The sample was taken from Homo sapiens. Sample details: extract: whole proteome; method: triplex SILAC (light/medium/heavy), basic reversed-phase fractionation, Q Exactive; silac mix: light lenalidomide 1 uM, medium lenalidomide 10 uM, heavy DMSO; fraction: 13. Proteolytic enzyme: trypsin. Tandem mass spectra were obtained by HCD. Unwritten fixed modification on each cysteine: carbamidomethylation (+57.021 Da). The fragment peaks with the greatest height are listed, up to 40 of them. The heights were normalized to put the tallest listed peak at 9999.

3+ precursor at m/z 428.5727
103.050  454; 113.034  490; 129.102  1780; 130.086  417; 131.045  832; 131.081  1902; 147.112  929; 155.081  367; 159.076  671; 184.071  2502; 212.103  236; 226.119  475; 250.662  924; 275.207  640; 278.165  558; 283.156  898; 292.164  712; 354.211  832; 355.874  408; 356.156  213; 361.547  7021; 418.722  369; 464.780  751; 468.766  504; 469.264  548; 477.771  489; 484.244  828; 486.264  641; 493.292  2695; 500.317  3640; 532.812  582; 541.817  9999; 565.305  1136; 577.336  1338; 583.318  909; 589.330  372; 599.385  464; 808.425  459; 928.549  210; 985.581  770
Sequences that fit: {"[Carbamyl]-SAPGGGSKVPQKK": "confident, 99%"}
Modified residues: carbamylation on the N-terminus | Molecular formula: C54H94N18O18 | Calculated mass: 1282.6993 Da | Explained intensity: 76% | Cleavages seen: 8 of 12 | Protein: Nucleophosmin (NPM1, P06748) | Residues: 143-155 | Neutral mass: 1282.696 Da
Labelled peaks:
103.050	a1
129.102	y1-H2O
130.086	y1-NH3
131.045	b1
147.112	y1
155.081	int PG
184.071	b2-H2O
212.103	int PGG
226.119	int PQ
250.662	y4^2
275.207	y2
354.211	int PQK
356.156	b4
361.547	y11^3
464.780	y9^2
493.292	y10^2
500.317	y4
532.812	y11-H2O^2
541.817	y11^2
577.336	y12^2
599.385	y5
928.549	y9
985.581	y10